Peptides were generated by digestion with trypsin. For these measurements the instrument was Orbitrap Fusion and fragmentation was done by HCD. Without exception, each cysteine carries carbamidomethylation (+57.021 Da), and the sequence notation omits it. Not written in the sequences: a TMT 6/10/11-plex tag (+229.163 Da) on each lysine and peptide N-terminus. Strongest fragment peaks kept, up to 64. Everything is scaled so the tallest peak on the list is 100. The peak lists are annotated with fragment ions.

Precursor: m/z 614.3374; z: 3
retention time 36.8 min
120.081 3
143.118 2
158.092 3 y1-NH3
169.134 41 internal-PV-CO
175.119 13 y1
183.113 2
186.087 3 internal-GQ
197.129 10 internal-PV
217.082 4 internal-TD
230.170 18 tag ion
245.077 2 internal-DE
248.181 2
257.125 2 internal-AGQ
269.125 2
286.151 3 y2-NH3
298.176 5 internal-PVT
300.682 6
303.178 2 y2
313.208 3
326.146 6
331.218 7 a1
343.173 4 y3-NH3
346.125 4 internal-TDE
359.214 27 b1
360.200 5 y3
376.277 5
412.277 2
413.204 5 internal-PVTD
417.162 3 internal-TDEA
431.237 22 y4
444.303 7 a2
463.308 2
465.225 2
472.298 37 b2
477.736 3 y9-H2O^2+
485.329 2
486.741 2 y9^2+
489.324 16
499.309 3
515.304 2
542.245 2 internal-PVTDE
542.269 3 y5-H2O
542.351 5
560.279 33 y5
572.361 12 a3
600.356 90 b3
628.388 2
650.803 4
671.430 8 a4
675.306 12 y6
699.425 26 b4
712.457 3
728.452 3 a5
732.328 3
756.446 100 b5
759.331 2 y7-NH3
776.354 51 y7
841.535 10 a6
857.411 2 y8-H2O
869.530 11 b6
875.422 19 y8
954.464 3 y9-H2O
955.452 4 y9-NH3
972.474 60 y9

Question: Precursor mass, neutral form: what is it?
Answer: Neutral mass: 1839.990 Da; formula: (m/z − 1.00728) × 3.

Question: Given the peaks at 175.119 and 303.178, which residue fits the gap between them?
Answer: The observed gap, 128.059, agrees with the residue mass of glutamine (Q), 128.059.

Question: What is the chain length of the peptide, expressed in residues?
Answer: Its length is 15 residues.

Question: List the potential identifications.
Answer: ELQVGIPVTDEAGQR (confidence 0.99)

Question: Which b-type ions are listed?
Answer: b1, b2, b3, b4, b5 and b6.

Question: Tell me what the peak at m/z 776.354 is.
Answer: m/z 776.354 represents y7, namely the last 7 residues (TDEAGQR), charge 1+.